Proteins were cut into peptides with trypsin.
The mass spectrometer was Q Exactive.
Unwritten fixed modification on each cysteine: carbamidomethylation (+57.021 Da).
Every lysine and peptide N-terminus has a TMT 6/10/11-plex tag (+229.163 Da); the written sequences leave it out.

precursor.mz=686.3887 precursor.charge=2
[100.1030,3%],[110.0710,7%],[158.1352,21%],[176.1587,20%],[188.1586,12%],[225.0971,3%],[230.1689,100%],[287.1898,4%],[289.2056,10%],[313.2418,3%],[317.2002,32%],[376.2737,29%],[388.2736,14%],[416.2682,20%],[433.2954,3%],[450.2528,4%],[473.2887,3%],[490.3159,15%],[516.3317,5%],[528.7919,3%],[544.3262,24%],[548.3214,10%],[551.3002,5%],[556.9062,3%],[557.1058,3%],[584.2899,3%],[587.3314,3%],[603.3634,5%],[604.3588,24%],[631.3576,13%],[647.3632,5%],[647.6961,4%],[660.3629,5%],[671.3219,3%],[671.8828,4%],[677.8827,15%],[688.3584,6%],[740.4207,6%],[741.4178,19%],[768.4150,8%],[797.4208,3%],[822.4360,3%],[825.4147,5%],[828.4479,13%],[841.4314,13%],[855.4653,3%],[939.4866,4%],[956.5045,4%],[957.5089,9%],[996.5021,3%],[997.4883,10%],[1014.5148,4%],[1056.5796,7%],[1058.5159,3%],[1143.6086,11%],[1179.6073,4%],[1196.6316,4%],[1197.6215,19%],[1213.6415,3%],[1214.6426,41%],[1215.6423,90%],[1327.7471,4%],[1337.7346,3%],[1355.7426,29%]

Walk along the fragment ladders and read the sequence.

The 2+ precursor ion, m/z 686.3887, has neutral mass 1370.763 Da.

For the y series, read from the C-terminus and start from water plus a proton (19.018):
y1 376.2737: +357.2559 = K(+229.16)
y2 490.3159: +114.0422 = N
y3 604.3588: +114.0429 = N
y4 741.4178: +137.0590 = H
y5 828.4479: +87.0301 = S
y6 956.5045: +128.0566 = Q
From the last y ion up to MH+: 415.27 = a gap that could be S + V, after taking off the terminal +229.16

b-ion ladder, read starting at the N-terminus, from a single proton (1.007):
b1 317.2002: +316.1929 = S with the terminal +229.16
b2 416.2682: +99.0680 = V
b3 544.3262: +128.0580 = Q
b4 631.3576: +87.0314 = S
b5 768.4150: +137.0574 = H
b7 996.5021: +228.0871 = a gap that could be M + P, or N + N
Remainder from the last b ion to MH+ minus water: 357.26 = K(+229.16)

So the match is SVQSHNNK, and its mass works out to 1370.767 Da.

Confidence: 0.99
Ion assignments:
imm H: 110.0710
whole tag: 230.1689
a1+: 289.2056
b1+: 317.2002
y1+: 376.2737
a2+: 388.2736
b2+: 416.2682
y2-NH3+: 473.2887
y2+: 490.3159
a3+: 516.3317
b3+: 544.3262
y3-NH3+: 587.3314
a4+: 603.3634
y3+: 604.3588
b4+: 631.3576
a5+: 740.4207
y4+: 741.4178
b5+: 768.4150
y5+: 828.4479
y6-NH3+: 939.4866
y6+: 956.5045
b7+: 996.5021